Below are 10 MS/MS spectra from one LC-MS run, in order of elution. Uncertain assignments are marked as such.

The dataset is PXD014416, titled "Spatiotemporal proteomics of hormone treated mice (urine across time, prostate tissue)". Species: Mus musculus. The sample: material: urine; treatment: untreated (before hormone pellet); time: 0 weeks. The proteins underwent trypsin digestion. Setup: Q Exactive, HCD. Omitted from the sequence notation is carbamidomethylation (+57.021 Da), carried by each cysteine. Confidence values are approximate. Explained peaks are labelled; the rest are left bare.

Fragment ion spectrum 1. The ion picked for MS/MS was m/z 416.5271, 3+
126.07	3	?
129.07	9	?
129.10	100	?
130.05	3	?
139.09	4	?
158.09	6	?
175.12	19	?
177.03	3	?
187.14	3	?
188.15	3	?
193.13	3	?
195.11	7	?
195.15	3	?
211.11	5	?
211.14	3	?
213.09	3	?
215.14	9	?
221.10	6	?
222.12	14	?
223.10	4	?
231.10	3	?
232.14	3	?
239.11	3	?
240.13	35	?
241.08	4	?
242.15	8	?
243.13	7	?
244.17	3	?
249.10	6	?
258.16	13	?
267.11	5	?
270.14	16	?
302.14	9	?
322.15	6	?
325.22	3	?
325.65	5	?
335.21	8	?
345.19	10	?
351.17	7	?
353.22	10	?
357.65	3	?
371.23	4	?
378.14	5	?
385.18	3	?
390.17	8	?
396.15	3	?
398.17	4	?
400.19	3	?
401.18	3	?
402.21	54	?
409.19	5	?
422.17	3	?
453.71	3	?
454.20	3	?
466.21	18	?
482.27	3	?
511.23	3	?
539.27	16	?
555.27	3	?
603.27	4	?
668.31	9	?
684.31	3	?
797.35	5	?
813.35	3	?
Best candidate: none found

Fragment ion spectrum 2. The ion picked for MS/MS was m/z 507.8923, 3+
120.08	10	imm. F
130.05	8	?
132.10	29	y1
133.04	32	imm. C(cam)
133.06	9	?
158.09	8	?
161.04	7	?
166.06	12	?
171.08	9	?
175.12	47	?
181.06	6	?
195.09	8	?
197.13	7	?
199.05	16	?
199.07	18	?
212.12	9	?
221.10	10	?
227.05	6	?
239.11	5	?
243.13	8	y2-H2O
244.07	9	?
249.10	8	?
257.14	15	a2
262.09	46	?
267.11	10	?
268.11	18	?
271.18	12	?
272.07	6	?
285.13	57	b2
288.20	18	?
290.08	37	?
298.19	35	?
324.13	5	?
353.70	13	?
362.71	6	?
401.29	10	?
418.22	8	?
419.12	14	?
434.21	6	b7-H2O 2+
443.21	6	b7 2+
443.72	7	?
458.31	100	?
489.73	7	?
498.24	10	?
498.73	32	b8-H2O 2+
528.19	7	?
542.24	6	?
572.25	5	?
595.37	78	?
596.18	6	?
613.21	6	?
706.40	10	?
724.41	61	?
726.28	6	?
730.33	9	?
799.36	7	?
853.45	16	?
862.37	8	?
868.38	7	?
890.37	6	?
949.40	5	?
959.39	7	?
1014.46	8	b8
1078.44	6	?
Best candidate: FHTVRDEECSEL (probable, 85%)
Modified residues: only the fixed ones
Stretches of unproven order: F1-H2, T3-E7, C9-E11

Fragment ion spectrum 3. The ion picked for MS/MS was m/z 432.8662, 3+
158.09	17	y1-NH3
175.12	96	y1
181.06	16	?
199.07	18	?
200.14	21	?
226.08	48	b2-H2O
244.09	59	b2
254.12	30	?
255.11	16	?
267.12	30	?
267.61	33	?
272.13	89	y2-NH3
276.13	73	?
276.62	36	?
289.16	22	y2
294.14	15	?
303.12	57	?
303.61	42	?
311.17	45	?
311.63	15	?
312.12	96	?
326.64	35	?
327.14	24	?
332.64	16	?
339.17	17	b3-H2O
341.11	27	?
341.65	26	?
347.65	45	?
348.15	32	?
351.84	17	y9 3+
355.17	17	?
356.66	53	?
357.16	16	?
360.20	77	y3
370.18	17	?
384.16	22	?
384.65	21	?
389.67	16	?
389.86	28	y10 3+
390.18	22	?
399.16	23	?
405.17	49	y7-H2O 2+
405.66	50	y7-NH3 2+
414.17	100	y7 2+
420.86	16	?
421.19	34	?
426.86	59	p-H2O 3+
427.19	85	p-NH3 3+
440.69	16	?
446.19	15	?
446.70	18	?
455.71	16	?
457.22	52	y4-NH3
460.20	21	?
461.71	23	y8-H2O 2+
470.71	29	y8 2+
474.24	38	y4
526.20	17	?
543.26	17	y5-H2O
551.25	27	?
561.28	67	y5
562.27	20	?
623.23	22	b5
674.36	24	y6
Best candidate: ENIIDLSNANR plus a calcium ion in place of two protons (+37.947 Da), site not determined (probable, 90%)

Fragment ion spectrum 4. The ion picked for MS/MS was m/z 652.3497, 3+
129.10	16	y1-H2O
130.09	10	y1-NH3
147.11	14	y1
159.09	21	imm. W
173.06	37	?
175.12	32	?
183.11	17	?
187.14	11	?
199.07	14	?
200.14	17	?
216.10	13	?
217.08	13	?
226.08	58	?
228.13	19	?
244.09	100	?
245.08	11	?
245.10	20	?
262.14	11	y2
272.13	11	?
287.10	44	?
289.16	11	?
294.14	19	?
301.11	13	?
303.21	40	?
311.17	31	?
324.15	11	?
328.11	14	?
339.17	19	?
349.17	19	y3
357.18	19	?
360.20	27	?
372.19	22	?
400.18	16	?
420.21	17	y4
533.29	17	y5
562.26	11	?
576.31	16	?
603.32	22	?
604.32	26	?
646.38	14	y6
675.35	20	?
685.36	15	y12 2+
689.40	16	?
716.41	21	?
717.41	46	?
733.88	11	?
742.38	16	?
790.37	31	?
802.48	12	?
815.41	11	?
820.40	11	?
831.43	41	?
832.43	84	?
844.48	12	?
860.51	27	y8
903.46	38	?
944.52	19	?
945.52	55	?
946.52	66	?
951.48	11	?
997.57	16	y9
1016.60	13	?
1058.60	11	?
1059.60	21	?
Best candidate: VEKIN(deam)GEWHTIILASDK via the M+1 peak (likely, 70%); VEKINGEWHTIILASDK via the M+2 peak (unlikely, 15%)
Deamidation and a 13C precursor both add about 1 Da.

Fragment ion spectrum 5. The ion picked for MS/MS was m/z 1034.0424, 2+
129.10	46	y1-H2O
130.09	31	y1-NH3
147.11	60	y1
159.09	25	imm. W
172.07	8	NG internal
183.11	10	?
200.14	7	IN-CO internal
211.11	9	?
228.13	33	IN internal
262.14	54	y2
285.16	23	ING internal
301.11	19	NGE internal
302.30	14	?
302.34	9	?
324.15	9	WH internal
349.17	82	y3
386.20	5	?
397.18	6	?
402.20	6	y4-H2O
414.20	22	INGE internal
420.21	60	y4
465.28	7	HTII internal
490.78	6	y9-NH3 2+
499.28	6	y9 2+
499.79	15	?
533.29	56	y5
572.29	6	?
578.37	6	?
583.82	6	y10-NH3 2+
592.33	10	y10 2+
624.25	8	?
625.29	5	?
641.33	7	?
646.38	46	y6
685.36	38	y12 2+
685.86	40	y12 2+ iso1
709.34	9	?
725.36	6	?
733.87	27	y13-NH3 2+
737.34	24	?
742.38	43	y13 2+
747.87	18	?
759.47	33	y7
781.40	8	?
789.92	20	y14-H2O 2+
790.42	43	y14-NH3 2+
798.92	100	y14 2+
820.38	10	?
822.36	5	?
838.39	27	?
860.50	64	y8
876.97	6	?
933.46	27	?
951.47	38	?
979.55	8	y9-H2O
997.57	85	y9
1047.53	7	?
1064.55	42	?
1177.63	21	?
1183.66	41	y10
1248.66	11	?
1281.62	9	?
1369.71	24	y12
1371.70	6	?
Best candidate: NVEKINGEWHTIILASDK (confident, 99%)
Modified residues: none
Stretches of unproven order: N1-K4, G7-E8

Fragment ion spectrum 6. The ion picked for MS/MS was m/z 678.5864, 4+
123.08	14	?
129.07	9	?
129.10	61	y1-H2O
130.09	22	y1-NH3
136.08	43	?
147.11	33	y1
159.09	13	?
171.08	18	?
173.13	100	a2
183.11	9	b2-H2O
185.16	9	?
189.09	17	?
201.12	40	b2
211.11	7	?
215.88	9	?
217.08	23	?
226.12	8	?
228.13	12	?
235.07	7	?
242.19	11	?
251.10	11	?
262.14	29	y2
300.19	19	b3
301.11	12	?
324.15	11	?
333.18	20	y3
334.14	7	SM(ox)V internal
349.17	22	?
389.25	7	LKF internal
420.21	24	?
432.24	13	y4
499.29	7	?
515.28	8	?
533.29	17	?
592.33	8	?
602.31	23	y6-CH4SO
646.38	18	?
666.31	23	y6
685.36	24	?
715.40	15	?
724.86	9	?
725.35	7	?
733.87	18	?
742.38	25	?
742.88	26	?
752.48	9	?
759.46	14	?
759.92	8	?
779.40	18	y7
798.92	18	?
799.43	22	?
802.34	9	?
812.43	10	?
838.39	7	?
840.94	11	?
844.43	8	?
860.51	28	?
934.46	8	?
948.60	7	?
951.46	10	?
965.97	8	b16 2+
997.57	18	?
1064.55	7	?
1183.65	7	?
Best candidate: SLVLKFHTVRDEECSELSM(ox)VADK via the M+2 peak (probable, 90%)
Modified residues: oxidation on M19
Stretches of unproven order: S1-L2, L4-E16, S18-M19

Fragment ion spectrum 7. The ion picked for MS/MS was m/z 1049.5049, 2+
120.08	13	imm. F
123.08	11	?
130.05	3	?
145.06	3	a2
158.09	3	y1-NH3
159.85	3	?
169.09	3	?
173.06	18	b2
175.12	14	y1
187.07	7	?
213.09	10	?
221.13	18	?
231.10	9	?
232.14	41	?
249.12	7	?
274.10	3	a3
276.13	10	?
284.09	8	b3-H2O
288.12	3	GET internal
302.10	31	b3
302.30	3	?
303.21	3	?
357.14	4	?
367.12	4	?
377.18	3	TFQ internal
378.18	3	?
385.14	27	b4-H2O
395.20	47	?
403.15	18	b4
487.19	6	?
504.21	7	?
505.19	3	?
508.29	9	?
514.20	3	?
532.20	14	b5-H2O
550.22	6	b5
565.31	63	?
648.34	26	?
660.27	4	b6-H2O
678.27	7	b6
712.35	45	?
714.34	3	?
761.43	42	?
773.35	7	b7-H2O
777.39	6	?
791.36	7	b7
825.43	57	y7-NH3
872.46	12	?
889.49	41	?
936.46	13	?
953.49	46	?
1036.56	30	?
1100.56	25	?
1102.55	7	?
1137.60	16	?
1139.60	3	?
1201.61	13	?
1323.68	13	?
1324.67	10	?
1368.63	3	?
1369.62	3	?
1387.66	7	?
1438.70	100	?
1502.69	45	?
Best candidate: DGETFQLMGLYGREPDLR via the M+1 peak (probable, 90%)
Modified residues: none
Source protein: Novel member of the major urinary protein (Mup) gene family (CU041261.1-001, B0V388)
Position in protein: 128-145
Stretches of unproven order: D1-G2, M8-L17

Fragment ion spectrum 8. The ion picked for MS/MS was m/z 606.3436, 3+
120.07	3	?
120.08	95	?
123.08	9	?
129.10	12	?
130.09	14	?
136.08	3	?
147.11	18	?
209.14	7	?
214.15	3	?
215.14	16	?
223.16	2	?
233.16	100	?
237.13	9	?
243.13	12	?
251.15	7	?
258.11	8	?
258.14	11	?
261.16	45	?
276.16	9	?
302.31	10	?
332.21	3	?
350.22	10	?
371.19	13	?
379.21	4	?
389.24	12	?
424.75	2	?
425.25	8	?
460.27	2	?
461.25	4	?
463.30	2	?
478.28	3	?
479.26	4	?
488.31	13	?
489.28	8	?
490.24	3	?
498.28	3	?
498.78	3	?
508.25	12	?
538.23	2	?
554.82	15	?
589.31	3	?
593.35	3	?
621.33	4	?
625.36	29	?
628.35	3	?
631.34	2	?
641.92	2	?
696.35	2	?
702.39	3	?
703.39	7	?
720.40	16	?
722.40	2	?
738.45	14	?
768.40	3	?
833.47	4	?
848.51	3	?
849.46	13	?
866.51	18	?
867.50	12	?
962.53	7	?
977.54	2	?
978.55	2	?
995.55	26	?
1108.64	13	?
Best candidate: unknown

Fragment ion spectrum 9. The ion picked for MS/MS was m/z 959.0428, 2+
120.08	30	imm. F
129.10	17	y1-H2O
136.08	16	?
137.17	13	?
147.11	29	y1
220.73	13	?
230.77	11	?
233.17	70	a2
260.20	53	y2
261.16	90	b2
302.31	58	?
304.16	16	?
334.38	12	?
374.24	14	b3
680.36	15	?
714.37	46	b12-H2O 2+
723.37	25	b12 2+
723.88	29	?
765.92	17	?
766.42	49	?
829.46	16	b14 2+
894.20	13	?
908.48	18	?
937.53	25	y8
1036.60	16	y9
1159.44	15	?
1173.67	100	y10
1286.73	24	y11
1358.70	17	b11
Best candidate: LFLEQIHVLENSLVLK + a sodium ion in place of a proton (+21.982 Da) (site open) (probable, 90%)

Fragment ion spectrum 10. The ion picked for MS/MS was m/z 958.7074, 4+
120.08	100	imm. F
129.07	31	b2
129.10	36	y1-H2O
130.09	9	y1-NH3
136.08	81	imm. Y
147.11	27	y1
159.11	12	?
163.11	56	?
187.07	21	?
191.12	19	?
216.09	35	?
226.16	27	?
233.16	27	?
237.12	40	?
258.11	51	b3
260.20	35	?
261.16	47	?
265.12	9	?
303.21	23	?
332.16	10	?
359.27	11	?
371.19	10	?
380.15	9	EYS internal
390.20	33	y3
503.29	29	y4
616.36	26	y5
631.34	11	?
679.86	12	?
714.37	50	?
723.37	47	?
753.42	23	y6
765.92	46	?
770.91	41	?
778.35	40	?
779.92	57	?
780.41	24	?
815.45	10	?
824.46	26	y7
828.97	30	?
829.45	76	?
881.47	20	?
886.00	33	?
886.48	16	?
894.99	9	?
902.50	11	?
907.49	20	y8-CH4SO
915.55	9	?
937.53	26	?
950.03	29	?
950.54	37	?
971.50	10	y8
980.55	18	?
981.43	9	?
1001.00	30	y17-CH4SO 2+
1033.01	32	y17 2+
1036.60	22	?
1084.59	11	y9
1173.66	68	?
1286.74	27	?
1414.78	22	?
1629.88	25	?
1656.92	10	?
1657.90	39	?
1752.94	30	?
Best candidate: AGEYSVTYDGFNTFTIPKTDYDNFLM(ox)AHLINEK via the M+1 peak (probable, 85%)
Modified residues: oxidation on M26
Stretches of unproven order: A1-G2, Y4-I16, P17-F24, N31-E32